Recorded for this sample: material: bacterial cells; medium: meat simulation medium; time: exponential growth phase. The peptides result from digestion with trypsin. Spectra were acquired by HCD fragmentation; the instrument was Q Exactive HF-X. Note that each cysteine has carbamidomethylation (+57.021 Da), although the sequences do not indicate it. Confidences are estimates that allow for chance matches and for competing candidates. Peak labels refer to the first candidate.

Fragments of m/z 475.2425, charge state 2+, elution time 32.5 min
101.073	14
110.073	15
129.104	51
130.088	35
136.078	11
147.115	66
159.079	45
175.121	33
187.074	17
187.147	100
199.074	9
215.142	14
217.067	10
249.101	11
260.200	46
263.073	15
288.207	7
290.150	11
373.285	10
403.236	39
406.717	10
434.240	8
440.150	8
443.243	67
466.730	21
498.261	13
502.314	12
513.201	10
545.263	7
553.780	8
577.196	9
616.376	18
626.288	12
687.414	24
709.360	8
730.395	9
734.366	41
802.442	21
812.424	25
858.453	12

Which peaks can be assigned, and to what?
* 443.243 = precursor-CH4SO++
* 147.115 = y1
* 129.104 = y1-H2O
* 260.200 = y2
* 130.088 = y1-NH3
* 687.414 = y6
* 802.442 = y7
* 466.730 = precursor-NH3++
* 616.376 = y5
* 263.073 = b2
* 626.288 = b6-CH4SO
* 513.201 = b5-CH4SO
* 373.285 = y3
* 199.074 = b2-CH4SO
* 577.196 = b5

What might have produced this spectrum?
M[+15.9949]DANEIIK
Match confidence: confident, 99%
Runners-up: none

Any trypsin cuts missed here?
It has none.

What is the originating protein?
2,3,4,5-tetrahydropyridine-2,6-dicarboxylate N-acetyltransferase (dapD, A0AAW9JUV0, Carnobacterium maltaromaticum), residues 1 to 8 (shared; other genes: 1).

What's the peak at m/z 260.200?
The peak at m/z 260.200 comes from y2, that is, the last 2 residues (IK), charge 1+.

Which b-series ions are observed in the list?
b2 and b5.